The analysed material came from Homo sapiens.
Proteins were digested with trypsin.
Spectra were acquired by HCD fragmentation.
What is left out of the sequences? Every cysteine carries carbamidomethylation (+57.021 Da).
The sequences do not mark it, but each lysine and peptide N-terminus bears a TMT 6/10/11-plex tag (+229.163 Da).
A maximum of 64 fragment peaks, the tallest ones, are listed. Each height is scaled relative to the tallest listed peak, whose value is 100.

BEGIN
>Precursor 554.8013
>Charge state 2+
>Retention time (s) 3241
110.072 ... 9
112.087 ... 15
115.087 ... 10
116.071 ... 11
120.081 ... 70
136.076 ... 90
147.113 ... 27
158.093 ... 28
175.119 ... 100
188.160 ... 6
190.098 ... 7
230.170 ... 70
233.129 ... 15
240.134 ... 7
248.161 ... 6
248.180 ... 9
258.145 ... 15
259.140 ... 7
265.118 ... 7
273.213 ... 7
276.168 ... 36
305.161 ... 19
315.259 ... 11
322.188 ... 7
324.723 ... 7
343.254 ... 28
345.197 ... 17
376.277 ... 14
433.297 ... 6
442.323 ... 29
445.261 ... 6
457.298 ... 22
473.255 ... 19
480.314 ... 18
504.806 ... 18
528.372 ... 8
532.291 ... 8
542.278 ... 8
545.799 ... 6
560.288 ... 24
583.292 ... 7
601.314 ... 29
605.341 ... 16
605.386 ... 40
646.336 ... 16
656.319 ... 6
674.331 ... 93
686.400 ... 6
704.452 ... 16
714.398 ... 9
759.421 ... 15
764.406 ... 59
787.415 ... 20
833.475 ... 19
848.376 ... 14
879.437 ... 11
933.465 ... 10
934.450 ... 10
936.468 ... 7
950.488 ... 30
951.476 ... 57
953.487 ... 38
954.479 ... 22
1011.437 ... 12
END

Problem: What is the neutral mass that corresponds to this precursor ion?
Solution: 1107.588 Da [(m/z − 1.00728) × 2].

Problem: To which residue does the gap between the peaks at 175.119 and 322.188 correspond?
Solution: Gap of 147.069 observed, consistent with residue mass 147.068 for phenylalanine (F).

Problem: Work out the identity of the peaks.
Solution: 175.119 (y1), 322.188 (y2), 764.406 (y7), 345.197 (b1), 473.255 (b3), 560.288 (b4), 674.331 (b5), 787.415 (b6), 158.093 (y1-17), 305.161 (y2-17), 532.291 (y4-17), 542.278 (b4-18), 656.319 (b5-18), 445.261 (a3), 646.336 (a5), 759.421 (a6), 545.799 (p-18^2), 112.087 (imm(R-17)), 120.081 (imm(F)), 230.170 (intact tag)

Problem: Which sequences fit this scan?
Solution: DGASNIFR
Estimated confidence: firm, 99%

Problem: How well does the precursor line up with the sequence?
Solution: The calculated m/z equals 554.8011; accordingly, the error equals +0.4 ppm.

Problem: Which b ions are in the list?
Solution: b1, b3, b4, b5 and b6.

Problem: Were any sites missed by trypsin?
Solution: No missed sites.

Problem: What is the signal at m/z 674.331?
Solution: m/z 674.331 represents b5, namely the first 5 residues (DGASN), charge 1+.